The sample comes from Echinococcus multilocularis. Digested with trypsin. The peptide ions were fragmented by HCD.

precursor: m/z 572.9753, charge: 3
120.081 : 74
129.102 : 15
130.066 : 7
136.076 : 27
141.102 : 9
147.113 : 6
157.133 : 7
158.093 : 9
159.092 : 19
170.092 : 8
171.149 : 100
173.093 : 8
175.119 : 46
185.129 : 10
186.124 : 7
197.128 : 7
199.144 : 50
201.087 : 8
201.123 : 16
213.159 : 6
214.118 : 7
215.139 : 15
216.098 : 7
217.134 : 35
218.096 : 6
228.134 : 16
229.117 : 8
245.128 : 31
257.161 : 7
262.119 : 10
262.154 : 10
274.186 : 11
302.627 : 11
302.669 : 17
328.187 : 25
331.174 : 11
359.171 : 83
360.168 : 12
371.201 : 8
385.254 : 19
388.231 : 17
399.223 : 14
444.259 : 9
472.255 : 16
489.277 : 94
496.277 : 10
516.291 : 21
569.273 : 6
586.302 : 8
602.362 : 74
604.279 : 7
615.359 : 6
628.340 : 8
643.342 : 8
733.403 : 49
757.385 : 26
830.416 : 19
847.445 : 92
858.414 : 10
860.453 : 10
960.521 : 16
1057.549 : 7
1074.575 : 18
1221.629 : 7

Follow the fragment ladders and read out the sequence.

With a charge of 3+, the precursor at m/z 572.9753 amounts to 1715.904 Da as a neutral molecule.

y fragments, read from the C-terminus, starting with one water and one proton (19.018):
y1 175.119: +156.101 = R
y2 274.186: +99.067 = V
y3 388.231: +114.045 = N
y4 489.277: +101.046 = T
y5 602.362: +113.085 = L/I
y6 733.403: +131.041 = M
y7 847.445: +114.042 = N
y8 960.521: +113.076 = L/I
y9 1074.575: +114.054 = N
y10 1221.629: +147.054 = F
Difference between MH+ and the last y ion: 495.28 = an open gap

Reading from the N-terminal end, the b series starts at a proton (1.007):
b2 199.144: +198.137 = maybe V + V
b3 328.187: +129.043 = E
b4 399.223: +71.036 = A
b5 496.277: +97.054 = P
b6 643.342: +147.065 = F
b7 757.385: +114.043 = N

What the steps support is {198.137}EAPFNLNMLTNVR; they leave the rest open. L stands for leucine or isoleucine, which have the same mass.

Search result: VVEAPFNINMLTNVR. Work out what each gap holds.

198.137 Da is VV, whose residues add up to 198.137.
Peptide mass: 1715.903 Da (calculated).

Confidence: almost certain, 99%
Fragment matches:
171.15 → a2
489.28 → y4
847.45 → y7
359.17 → PFN internal
120.08 → imm F
602.36 → y5
199.14 → b2
733.40 → y6
175.12 → y1
217.13 → PF-CO internal
245.13 → PF internal
757.39 → b7
328.19 → b3
830.42 → y7-NH3
1074.58 → y9
388.23 → y3
228.13 → NI internal
472.26 → y4-NH3
201.12 → VE-CO internal
960.52 → y8
215.14 → LT internal
399.22 → b4
274.19 → y2
496.28 → b5
262.12 → FN internal
158.09 → y1-NH3
643.34 → b6
173.09 → EA-CO internal
586.30 → PFNIN internal
201.09 → EA internal
371.20 → y3-NH3
229.12 → VE internal
257.16 → y2-NH3
216.10 → TN internal
197.13 → LT-H2O internal
1057.55 → y9-NH3
186.12 → NV-CO internal
214.12 → NV internal
1221.63 → y10